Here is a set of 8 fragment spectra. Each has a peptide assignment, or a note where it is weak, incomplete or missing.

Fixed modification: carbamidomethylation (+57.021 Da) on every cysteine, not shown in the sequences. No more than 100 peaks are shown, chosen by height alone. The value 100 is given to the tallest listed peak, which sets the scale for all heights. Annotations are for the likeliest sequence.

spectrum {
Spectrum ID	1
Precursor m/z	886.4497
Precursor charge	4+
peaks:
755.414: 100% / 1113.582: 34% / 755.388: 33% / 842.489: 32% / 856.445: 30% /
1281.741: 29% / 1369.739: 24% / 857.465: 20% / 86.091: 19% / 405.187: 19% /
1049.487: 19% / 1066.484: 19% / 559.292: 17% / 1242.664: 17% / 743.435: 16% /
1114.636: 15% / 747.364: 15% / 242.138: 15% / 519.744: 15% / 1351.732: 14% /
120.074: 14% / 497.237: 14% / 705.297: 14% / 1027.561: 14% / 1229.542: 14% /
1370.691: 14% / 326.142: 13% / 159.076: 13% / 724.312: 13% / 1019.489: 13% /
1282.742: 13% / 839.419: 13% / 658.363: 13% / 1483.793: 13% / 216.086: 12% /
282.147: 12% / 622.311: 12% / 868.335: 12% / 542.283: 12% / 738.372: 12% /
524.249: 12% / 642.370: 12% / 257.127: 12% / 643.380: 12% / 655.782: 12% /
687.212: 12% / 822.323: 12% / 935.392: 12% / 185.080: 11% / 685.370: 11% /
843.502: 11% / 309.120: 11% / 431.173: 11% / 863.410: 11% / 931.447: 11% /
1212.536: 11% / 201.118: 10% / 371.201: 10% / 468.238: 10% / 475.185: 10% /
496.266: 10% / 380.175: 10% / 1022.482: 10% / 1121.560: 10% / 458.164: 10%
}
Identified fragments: 257.127 internal AQG; 559.292 y5; 658.363 y6; 685.370 y13^2; 755.414 y7; 822.323 b7-NH3; 935.392 b8-H2O; 1022.482 b17-NH3^2; 1066.484 b9; 1113.582 y11; 1212.536 b10-NH3; 1229.542 b10; 1351.732 y13-H2O; 1369.739 y13
Best hit: QADCHINNLYNTVFWALIQQSGLTPVQAQGR
Posterior probability: 60%
Next best: something else (40%)

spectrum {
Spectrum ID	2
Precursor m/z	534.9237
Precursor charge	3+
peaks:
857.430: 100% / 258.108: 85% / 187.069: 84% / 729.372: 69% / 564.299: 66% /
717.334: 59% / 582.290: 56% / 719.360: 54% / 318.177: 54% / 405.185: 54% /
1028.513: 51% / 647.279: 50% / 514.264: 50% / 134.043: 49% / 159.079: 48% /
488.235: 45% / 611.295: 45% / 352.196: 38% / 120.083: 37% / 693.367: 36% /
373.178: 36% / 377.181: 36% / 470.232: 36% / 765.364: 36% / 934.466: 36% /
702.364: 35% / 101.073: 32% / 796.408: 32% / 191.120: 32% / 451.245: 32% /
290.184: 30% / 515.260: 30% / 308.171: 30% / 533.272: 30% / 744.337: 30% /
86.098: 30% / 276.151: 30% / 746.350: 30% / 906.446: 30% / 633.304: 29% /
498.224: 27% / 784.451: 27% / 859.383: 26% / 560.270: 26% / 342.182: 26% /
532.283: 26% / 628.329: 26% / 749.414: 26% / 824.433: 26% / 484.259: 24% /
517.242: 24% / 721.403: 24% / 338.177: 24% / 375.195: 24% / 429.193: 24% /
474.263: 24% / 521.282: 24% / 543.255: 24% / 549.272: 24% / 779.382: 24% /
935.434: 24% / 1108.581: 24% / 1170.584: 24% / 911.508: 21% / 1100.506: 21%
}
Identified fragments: 86.098 imm. L/I; 120.083 imm. F; 134.043 y1; 159.079 a2; 187.069 b2; 258.108 b3; 352.196 internal LTH; 377.181 a4; 405.185 b4; 549.272 b10^2; 647.279 b6; 744.337 y6; 746.350 b7; 857.430 y7
Best hit: DAAFQNVLTHVCLD
Posterior probability: 99%
Next best: none
Protein match: Outer mitochondrial transmembrane helix translocase (ATAD1, Q8NBU5) | Protein's organism: Homo sapiens | Order not fixed by the main ion series: D1-A2, Q5-N6, T9-H10, V11-L13

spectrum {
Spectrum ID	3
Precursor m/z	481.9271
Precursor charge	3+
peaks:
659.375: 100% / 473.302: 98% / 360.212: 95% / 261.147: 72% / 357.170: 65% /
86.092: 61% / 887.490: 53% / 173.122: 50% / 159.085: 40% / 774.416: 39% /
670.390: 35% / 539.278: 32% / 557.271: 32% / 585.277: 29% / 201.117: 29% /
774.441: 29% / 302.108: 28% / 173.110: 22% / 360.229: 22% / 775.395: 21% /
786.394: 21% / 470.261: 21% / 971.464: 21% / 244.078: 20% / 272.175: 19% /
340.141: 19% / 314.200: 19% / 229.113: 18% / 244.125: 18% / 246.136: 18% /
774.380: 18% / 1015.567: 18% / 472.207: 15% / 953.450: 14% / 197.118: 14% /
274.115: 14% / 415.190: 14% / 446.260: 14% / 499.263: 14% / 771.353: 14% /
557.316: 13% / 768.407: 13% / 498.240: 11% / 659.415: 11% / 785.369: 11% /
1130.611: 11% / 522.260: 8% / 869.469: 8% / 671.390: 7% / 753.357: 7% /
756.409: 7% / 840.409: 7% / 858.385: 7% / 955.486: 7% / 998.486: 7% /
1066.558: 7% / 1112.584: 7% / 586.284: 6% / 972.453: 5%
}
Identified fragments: 244.125 y2-NH3; 360.229 y3; 470.261 internal ILDQ; 472.207 internal DQLD; 473.302 y4; 539.278 b5-H2O; 659.375 y5; 670.390 b6; 671.390 b6 iso1; 756.409 y6-H2O; 774.416 y6; 887.490 y7; 1015.567 y8; 1066.558 b9-H2O; 1112.584 y9-H2O
Best hit: SILDQLDWIVNK
Posterior probability: 98%
Next best: none
Protein match: Origin recognition complex subunit 2 (ORC2, Q13416) | Protein's organism: Homo sapiens | Order not fixed by the main ion series: S1-D4, V10-K12

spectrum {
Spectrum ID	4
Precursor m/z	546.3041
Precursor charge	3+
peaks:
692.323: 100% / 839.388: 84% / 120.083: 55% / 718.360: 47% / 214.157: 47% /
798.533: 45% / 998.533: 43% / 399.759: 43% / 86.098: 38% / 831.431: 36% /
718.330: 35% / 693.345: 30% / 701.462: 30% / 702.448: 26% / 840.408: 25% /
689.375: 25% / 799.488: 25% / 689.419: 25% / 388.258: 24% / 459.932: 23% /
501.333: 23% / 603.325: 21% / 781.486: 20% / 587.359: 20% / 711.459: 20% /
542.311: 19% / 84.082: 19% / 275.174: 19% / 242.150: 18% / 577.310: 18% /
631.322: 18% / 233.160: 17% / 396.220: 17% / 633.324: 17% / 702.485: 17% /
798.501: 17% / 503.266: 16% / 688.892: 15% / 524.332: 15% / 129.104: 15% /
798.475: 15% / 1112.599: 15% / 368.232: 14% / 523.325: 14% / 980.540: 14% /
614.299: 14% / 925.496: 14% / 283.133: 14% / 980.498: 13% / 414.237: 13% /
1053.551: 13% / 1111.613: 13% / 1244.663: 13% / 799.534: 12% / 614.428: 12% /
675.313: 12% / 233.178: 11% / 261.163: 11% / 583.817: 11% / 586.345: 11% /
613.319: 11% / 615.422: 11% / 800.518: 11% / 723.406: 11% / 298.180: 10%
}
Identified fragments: 84.082 imm. K-NH3; 86.098 imm. L/I; 120.083 imm. F; 129.104 y1-H2O; 275.174 y2; 298.180 internal PSL; 388.258 y3; 396.220 b4-H2O; 399.759 y7^2; 414.237 b4; 501.333 y4; 577.310 b5; 603.325 y10-H2O^2; 614.428 y5; 675.313 b6-NH3; 692.323 b6; 701.462 y6; 781.486 y7-NH3; 798.501 y7; 839.388 b7
Best hit: KGIDYDFPSLILQK
Posterior probability: 99%
Next best: none
Protein match: MKI67 FHA domain-interacting nucleolar phosphoprotein (NIFK, Q9BYG3) | Protein's organism: Homo sapiens | Order not fixed by the main ion series: K1-D4, Q13-K14

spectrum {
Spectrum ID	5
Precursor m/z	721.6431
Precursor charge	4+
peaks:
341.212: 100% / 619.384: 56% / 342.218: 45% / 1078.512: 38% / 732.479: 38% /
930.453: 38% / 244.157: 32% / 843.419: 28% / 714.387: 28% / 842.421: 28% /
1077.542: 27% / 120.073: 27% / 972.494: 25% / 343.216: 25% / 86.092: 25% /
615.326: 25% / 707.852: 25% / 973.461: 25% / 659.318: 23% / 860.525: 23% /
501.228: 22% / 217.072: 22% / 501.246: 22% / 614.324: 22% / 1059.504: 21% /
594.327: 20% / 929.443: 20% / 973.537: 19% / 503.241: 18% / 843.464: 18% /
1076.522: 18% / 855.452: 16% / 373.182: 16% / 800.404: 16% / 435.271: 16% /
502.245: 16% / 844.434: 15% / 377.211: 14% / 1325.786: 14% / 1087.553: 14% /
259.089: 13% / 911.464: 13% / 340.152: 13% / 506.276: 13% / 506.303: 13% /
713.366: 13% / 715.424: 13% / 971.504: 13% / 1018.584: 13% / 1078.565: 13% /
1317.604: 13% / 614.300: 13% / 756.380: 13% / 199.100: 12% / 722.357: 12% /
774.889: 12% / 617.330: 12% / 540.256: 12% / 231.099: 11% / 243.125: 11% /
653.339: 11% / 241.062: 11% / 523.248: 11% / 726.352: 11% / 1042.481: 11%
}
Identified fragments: 435.271 y3; 506.303 y4; 614.324 b7; 619.384 y5; 713.366 b8; 732.479 y6; 842.421 b9-H2O; 843.419 b9-H2O iso1; 843.464 y15-NH3^2; 860.525 y7; 1018.584 y9; 1325.786 y12
Best hit: AGIPTSSVFALHFTEPPISAQLLAFLR
Posterior probability: 90%
Next best: none
Protein match: Actin-histidine N-methyltransferase (SETD3, Q86TU7) | Protein's organism: Homo sapiens | Order not fixed by the main ion series: A1-S7, F9-E15, P16-I18, S19-A20, F25-R27

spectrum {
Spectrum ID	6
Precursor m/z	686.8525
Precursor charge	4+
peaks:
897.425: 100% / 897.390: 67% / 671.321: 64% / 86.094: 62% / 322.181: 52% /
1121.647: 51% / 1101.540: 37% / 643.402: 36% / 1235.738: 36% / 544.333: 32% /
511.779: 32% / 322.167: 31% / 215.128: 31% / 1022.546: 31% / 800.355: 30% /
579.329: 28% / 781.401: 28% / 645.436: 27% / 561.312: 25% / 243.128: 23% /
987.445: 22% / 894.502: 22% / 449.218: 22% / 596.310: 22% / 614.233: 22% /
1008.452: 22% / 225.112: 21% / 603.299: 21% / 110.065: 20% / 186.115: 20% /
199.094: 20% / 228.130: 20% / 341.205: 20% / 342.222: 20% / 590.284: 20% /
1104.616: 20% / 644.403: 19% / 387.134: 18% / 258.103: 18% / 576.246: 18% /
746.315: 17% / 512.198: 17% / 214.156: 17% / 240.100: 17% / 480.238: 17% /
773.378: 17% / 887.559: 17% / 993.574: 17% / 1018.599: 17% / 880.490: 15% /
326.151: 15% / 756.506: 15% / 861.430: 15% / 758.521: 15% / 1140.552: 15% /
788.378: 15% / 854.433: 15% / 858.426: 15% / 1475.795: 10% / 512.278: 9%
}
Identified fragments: 86.094 imm. L/I; 214.156 a2; 322.181 y2; 449.218 y7^2; 511.779 b9^2; 512.278 b9^2 iso1; 561.312 b10^2; 671.321 y5; 800.355 y6; 894.502 b8; 897.425 y7; 1008.452 y8-NH3; 1022.546 b9; 1101.540 y19^2; 1104.616 b10-NH3; 1121.647 b10
Best hit: LQTTVHTLQVIIDGLSQPESFDFR
Posterior probability: 90%
Next best: none
Protein match: S1 RNA-binding domain-containing protein 1 (SRBD1, Q8N5C6) | Protein's organism: Homo sapiens | Order not fixed by the main ion series: L1-V5, H6-L8, I11-Q17, S20-D22, F23-R24

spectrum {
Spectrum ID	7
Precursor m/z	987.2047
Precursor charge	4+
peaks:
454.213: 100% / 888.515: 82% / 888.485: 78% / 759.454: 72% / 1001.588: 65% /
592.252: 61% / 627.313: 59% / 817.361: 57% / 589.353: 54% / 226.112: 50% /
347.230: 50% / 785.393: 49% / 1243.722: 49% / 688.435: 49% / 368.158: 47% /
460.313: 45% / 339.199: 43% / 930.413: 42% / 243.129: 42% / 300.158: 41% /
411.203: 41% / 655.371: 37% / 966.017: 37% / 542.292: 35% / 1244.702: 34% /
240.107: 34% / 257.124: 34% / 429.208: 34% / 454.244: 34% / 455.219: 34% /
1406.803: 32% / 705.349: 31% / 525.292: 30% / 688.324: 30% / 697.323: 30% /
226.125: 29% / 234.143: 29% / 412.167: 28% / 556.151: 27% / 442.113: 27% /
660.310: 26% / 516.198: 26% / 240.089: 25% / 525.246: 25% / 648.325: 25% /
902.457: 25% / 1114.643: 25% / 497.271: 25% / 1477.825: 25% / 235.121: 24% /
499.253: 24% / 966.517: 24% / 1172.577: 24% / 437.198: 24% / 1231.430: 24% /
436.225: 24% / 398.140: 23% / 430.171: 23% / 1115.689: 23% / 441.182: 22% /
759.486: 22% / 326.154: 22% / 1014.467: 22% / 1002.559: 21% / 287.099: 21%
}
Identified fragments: 234.143 y2; 287.099 internal GGGD; 300.158 internal IDA; 347.230 y3; 460.313 y4; 499.253 b4; 589.353 y5; 627.313 b5; 688.435 y6; 697.323 b6-NH3; 759.454 y7; 785.393 b7; 888.515 y8; 966.017 y17^2; 966.517 y17^2 iso1; 1001.588 y9; 1014.467 b10; 1243.722 y11; 1406.803 y12; 1477.825 y13
Best hit: LEQQQSAGGDAEGGGDDGDEVPQIDAYELLEAVEILSK
Posterior probability: 90%
Next best: none
Protein match: Cytoskeleton-associated protein 5 (CKAP5, Q14008) | Protein's organism: Homo sapiens | Order not fixed by the main ion series: L1-Q4, S6-A7, G8-D10, A11-V21, P22-D25, E28-L29, S37-K38

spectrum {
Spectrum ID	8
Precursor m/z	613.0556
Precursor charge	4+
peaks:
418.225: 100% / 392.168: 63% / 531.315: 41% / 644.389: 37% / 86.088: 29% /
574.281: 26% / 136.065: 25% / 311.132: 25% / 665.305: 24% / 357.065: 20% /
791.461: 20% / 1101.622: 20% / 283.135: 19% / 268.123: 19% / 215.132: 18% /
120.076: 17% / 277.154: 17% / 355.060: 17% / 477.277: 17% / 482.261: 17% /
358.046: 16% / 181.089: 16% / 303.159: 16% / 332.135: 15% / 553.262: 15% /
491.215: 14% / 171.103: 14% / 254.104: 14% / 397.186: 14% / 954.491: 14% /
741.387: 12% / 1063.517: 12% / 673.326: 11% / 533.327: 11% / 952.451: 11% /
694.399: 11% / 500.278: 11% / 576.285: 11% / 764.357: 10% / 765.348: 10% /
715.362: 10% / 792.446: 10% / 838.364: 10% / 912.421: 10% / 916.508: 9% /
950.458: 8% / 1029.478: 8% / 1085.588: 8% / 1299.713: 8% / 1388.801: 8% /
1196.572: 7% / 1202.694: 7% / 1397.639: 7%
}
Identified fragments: 277.154 b2; 418.225 y4; 531.315 y5; 644.389 y6; 665.305 b5; 764.357 b6; 791.461 y7; 1063.517 b9; 1299.713 y11
Best hit: IYDLCVDALSPTFYFLLPSSK
Posterior probability: 90%
Next best: none
Protein match: E3 ubiquitin-protein ligase UBR4 (UBR4, Q5T4S7) | Protein's organism: Homo sapiens | Order not fixed by the main ion series: I1-Y2, D3-C5, D7-L9, P11-Y14, P18-K21

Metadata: The analysed material came from Homo sapiens. Tryptic digest of 4 µg cell lysate injected directly onto a 2 m, 100 µm i.d. monolithic silica C18 capillary column; 8 h gradient at 500 nL/min; TripleTOF 5600; triplicate measurements. The digestion used trypsin. Tandem mass spectra were obtained on TripleTOF 5600.